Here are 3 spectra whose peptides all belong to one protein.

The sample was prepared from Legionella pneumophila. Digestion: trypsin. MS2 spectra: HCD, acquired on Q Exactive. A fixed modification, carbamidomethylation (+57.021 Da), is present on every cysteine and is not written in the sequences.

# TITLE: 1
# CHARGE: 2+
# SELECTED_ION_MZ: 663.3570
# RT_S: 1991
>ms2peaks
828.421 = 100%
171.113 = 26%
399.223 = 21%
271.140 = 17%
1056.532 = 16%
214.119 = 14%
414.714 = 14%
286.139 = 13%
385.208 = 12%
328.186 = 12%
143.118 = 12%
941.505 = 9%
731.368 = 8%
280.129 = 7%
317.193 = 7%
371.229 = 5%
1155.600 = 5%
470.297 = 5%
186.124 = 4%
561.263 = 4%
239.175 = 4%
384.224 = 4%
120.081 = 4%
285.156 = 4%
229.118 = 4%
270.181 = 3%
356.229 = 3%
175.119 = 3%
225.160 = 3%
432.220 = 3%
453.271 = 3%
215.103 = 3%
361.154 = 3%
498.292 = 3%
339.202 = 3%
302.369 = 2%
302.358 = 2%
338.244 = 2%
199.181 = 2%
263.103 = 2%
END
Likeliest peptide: VAVDLPGIQ(deam)DAAR
Match confidence: 99%
Fragment assignments: a2 at 143.118, b2 at 171.113, y1 at 175.119, int VD at 215.103, int DL at 229.118, b3 at 270.181, int AVD at 286.139, y3 at 317.193, int VDL at 328.186, b4 at 385.208, int AVDL at 399.223, y8^2+ at 414.714, y4 at 432.220, a5 at 470.297, b5 at 498.292, y5 at 561.263, y7 at 731.368, y8 at 828.421, y9 at 941.505, y10 at 1056.532, y11 at 1155.600

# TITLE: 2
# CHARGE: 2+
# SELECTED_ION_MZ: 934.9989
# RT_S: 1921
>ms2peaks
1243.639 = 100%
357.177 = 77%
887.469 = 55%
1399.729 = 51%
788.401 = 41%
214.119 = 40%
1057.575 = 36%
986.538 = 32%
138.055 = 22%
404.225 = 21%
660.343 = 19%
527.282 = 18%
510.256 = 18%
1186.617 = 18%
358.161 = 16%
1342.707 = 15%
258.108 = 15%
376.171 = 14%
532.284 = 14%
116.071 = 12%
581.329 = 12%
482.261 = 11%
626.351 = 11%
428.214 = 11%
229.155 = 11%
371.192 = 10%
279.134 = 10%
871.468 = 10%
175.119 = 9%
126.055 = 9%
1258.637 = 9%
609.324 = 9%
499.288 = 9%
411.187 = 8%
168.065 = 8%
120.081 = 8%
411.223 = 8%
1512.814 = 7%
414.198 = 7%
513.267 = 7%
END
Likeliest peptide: VNE(me)LGVGEAVVQQQGATR
Match confidence: 90%
Fragment assignments: y1 at 175.119, b2 at 214.119, int NE(me) at 258.108, b3 at 357.177, int NE(me)L at 371.192, y4 at 404.225, int NE(me)LG at 428.214, a5 at 499.288, b5-17 at 510.256, b5 at 527.282, y5 at 532.284, b6-17 at 609.324, b6 at 626.351, y6 at 660.343, y7 at 788.401, y8 at 887.469, y9 at 986.538, y10 at 1057.575, y11 at 1186.617, y12 at 1243.639, y13 at 1342.707, y14 at 1399.729, y15 at 1512.814

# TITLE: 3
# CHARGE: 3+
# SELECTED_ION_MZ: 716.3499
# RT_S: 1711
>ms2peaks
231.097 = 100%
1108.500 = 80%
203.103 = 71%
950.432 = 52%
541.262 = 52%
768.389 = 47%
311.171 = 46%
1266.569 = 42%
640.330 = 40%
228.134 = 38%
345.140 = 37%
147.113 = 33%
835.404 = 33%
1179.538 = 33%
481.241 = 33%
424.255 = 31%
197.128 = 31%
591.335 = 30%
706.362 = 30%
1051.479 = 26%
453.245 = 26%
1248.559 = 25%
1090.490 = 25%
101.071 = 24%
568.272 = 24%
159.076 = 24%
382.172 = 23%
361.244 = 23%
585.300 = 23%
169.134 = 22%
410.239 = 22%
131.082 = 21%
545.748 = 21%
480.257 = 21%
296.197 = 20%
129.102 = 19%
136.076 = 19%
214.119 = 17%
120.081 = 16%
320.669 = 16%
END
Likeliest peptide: TENPVVQISAGTDEDTETIK
Match confidence: 99%
Fragment assignments: Q immonium at 101.071, y1-18 at 129.102, int SA-28 at 131.082, y1 at 147.113, int SA at 159.076, int PV-28 at 169.134, int PV at 197.128, a2 at 203.103, int VQ at 228.134, b2 at 231.097, int PVV at 296.197, int NPV at 311.171, b3 at 345.140, y3 at 361.244, int NPVV at 410.239, int PVVQ at 424.255, b5 at 541.262, y10-18^2+ at 545.748, y5 at 591.335, b6 at 640.330, y6 at 706.362, b7 at 768.389, y7 at 835.404, y8 at 950.432, y9 at 1051.479, y10-18 at 1090.490, y10 at 1108.500, y11 at 1179.538, y12-18 at 1248.559, y12 at 1266.569

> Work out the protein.
Protein translocase subunit SecD (secD, A0A128WSD9).

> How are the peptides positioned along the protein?
TENPVVQISAGTDEDTETIK (30-49), VNELGVGEAVVQQQGATR (238-255), VAVDLPGIQDAAR (256-268).

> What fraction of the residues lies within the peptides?
Coverage 8% (51/618 residues).